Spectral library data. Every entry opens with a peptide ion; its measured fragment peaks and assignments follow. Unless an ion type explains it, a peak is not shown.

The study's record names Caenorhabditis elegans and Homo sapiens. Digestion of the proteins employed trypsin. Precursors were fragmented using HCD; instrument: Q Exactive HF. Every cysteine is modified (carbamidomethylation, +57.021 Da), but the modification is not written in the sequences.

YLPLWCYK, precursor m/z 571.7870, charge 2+
- 84.0806 (232) Imm-K-NH3
- 86.0962 (999) Imm-L/I
- 129.1019 (264) y(1)-H2O
- 130.0863 (117) y(1)-NH3
- 136.0753 (614) Imm-Y
- 147.1125 (189) y(1)
- 159.0914 (77) Imm-W
- 249.1590 (340) a(2)
- 310.1740 (56) y(2)
- 397.2220 (51) int(PLW)
- 470.2069 (108) y(3)
- 656.2780 (135) y(4)
- 769.3698 (85) y(5)
- 866.4213 (124) y(6)
Probability correct: 99%

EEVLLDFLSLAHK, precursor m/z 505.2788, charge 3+
- 110.0705 (425) Imm-H
- 120.0805 (999) Imm-F
- 129.1022 (169) y(1)-H2O
- 185.1639 (506) int(VL-CO)
- 199.1798 (380) int(LL-CO)
- 201.1231 (171) int(LS)
- 209.1030 (199) int(AH)
- 213.1595 (281) int(VL)
- 227.1737 (176) int(LL)
- 229.1181 (221) int(EV)
- 231.0963 (225) a(2)
- 241.0803 (224) b(2)-H2O
- 259.0907 (154) b(2)
- 284.1704 (385) y(2)
- 468.2906 (162) y(4)
- 555.3224 (405) y(5)
- 668.4013 (264) y(6)
- 930.5002 (298) y(8)
Probability correct: 99%

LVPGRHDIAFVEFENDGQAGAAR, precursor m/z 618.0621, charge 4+
- 173.0557 (43) int(DG)
- 175.1185 (317) y(1)
- 185.1642 (854) a(2)
- 186.0874 (59) int(GQ)
- 200.1021 (77) int(QA)
- 201.1222 (55) int(DI-CO)
- 213.1593 (220) b(2)
- 219.1127 (43) int(AF)
- 219.1485 (75) int(FV-CO)
- 229.1199 (120) int(DI)
- 230.0765 (105) int(ND)
- 246.1559 (116) y(2)
- 247.1429 (48) int(FV)
- 249.1228 (109) int(EF-CO)
- 259.1071 (60) int(EF-H2O)
- 277.1192 (165) int(EF)
- 317.1930 (118) y(3)
- 357.1893 (53) y(4)-NH3
- 374.2135 (860) y(4)
- 376.1832 (53) int(FVE)
- 445.2501 (999) y(5)
- 553.8043 (74) b(10)²⁺
- 556.2824 (82) y(6)-NH3
- 563.2679 (155) int(PGRHD)
- 573.3109 (192) y(6)
- 613.3030 (67) y(7)-NH3
- 630.3306 (388) y(7)
- 667.8625 (87) b(12)²⁺
- 676.3479 (88) int(PGRHDI)
- 745.3560 (139) y(8)
- 775.4175 (65) b(7)
- 842.3799 (78) y(9)-NH3
- 859.3950 (185) y(9)
- 888.5032 (77) b(8)
- 959.5353 (67) b(9)
- 1106.6036 (105) b(10)
- 1334.7189 (65) b(12)
Probability correct: 99%